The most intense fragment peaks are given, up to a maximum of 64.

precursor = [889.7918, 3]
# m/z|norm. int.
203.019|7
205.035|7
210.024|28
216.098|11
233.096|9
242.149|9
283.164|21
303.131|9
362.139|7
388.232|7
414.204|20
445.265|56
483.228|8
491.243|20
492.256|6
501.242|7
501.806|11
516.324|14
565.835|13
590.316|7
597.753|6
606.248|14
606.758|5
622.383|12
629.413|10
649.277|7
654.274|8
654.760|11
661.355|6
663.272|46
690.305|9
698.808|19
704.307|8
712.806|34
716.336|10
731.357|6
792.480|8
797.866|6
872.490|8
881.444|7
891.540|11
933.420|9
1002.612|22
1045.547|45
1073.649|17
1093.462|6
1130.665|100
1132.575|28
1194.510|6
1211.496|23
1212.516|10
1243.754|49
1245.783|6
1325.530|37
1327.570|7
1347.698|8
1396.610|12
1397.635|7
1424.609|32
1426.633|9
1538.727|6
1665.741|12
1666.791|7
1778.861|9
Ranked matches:
  MTEVNRSDYDNVIGALPYLKVNR | 99%
Molecular formula: C116H187N33O37S
Precursor error: +1.8 ppm
Protein: Large ribosomal subunit protein bL35c (RPL35, Q8VZ55)
Protein positions: 120-142
Species: Arabidopsis thaliana
Assignments:
| m/z | ion |
|---|---|
| 233.10 | b2 |
| 242.15 | internal-IGA |
| 362.14 | b3 |
| 388.23 | y3 |
| 445.27 | y7(2+) |
| 501.81 | y8(2+) |
| 516.32 | y4 |
| 565.84 | y10(2+) |
| 606.25 | b10(2+) |
| 622.38 | y11(2+) |
| 629.41 | y5 |
| 654.27 | b11-H2O(2+) |
| 654.76 | b11-NH3(2+) |
| 663.27 | b11(2+) |
| 704.31 | b12-NH3(2+) |
| 712.81 | b12(2+) |
| 731.36 | b6 |
| 792.48 | y6 |
| 797.87 | b14(2+) |
| 872.49 | y7-NH3 |
| 933.42 | b8 |
| 1002.61 | y8 |
| 1073.65 | y9 |
| 1130.67 | y10 |
| 1211.50 | b10 |
| 1243.75 | y11 |
| 1325.53 | b11 |
| 1396.61 | a12 |
| 1424.61 | b12 |
| 1665.74 | b15 |
| 1778.86 | b16 |

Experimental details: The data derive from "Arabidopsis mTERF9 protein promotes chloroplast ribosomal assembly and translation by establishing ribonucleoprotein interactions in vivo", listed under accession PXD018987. The sample comes from Arabidopsis thaliana. The enzyme used for digestion was trypsin. MS/MS acquired on Q Exactive.